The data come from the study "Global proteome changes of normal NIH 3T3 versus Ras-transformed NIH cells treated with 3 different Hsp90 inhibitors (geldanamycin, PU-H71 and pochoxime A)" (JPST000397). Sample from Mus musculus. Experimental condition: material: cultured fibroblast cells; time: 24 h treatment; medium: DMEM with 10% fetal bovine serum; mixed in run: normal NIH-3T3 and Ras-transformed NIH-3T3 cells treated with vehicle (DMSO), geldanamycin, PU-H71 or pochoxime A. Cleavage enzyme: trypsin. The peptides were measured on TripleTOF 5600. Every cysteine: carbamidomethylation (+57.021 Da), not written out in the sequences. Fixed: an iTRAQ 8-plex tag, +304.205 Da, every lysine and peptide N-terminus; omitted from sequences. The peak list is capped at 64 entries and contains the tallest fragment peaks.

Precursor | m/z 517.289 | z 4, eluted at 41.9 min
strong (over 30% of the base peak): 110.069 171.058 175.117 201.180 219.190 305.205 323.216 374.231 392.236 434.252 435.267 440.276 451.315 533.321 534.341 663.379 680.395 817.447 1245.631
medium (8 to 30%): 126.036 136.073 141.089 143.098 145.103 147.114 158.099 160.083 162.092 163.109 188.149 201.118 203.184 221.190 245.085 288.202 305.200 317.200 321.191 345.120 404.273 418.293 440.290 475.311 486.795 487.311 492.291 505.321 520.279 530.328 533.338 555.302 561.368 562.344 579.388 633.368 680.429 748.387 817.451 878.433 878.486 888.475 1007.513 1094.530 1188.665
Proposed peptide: EVFHALEDELQK
P(correct): 99%
Close rivals: -
PTMs: only the fixed ones; Formula: C79[13C]14H148N22[15N]2O28; Share of listed intensity explained: 23%; Backbone bonds with an ion: 8 of 11; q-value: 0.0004; Neutral mass: 2065.127 Da
Marked peaks: {"H immonium": 110.07, "b1": 434.25, "y1": 451.32, "b6-18^2": 492.29, "a2": 505.32, "b2": 533.32, "y2-17": 562.34, "y2": 579.39, "b3": 680.40, "b4": 817.45, "b5": 888.48, "b8": 1245.63}